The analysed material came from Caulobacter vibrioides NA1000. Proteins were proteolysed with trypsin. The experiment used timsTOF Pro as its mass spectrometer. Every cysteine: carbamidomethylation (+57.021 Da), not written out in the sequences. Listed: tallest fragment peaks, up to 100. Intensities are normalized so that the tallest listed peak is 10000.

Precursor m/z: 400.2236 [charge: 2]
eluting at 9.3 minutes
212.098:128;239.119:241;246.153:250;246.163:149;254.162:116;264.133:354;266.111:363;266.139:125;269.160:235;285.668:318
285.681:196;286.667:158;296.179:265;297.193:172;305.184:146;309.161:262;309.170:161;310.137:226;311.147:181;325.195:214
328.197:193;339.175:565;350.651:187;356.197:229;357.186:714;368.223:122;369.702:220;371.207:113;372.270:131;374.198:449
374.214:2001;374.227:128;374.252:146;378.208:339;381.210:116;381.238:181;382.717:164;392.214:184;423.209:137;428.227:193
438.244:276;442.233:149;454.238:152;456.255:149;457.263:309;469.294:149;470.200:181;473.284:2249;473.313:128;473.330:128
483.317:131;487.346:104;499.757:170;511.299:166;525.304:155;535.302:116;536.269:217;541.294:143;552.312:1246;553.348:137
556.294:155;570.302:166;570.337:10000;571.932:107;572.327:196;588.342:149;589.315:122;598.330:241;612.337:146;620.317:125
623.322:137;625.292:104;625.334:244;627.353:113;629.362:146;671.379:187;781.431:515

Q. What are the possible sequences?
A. QTPVQAR
Reliability: very strong, 99%

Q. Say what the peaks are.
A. 246.153 y2, 374.214 y3, 473.284 y4, 570.337 y5, 285.668 y5++, 671.379 y6, 625.334 b6, 357.186 y3-NH3, 456.255 y4-NH3, 309.161 b3-H2O, 310.137 b3-NH3

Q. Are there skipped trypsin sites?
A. No missed cleavages.

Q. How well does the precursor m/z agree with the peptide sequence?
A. By calculation the m/z is 400.2247, which means an error of -2.7 ppm.

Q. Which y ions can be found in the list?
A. y2, y3, y4, y5 and y6.